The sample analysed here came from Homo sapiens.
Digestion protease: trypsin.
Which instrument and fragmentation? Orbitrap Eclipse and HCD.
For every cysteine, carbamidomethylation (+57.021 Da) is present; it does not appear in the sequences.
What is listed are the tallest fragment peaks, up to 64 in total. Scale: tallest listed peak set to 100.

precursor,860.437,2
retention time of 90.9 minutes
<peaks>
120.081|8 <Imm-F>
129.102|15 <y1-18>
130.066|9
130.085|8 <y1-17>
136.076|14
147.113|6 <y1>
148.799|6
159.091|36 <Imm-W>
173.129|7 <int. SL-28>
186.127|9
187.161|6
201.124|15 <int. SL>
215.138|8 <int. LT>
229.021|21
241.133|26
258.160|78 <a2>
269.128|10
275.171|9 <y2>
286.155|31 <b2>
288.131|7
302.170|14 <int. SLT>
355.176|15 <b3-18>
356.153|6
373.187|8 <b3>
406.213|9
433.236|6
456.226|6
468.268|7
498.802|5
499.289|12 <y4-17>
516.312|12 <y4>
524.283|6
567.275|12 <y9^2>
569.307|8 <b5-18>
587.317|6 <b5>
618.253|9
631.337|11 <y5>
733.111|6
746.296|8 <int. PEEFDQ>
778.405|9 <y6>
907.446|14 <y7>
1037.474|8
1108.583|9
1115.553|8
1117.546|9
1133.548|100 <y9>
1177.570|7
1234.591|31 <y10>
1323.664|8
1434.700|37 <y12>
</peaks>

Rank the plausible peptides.
WVSLTPEEFDQLQK [very strong]

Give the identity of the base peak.
The m/z 1133.548 peak is y9, meaning the last 9 residues (PEEFDQLQK), charge 1+.

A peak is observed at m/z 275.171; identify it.
m/z 275.171 represents y2, namely the last 2 residues (QK), charge 1+.